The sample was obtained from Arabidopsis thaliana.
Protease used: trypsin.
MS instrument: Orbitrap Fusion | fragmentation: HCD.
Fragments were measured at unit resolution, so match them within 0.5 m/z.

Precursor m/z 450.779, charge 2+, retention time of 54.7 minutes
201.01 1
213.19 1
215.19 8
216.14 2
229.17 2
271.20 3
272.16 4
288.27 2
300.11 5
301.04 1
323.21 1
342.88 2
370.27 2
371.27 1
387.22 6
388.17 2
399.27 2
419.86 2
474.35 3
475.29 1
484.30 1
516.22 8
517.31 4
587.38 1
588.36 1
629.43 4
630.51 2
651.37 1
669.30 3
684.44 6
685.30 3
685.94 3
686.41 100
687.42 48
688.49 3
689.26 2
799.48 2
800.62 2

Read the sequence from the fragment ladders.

Since the precursor at m/z 450.779 has charge 2+, its neutral mass is 899.543 Da.

Reading the y ions from the C-terminus, with water plus a proton (19.018) as the start:
y2 288.27: +269.25 = a gap that fits L/I + R (order open)
y3 387.22: +98.95 = V
y4 516.22: +129.00 = E
y5 629.43: +113.21 = L/I
y6 686.41: +56.98 = G
y7 799.48: +113.07 = L/I
Difference between MH+ and the last y ion: 101.07 = T

b ladder (N-terminus first), start = proton (1.007):
b2 215.19: +214.18 = a gap that fits D + V, or L/I + T (order open)
b3 272.16: +56.97 = G

So far the sequence reads TLGLEV<gap 269.25>, with masses in place of the unread parts. Each L may be isoleucine.

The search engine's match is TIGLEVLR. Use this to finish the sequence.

- LR: calculated 269.185, observed 269.25
Whole peptide: calculated 899.544 Da, measured 899.543.

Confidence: 99%
Fragment ions: 215.19 -> b2, 271.20 -> y2-NH3, 272.16 -> b3, 288.27 -> y2, 387.22 -> y3, 388.17 -> y3 13C, 516.22 -> y4, 629.43 -> y5, 630.51 -> y5 13C, 669.30 -> y6-NH3, 686.41 -> y6, 687.42 -> y6 13C, 799.48 -> y7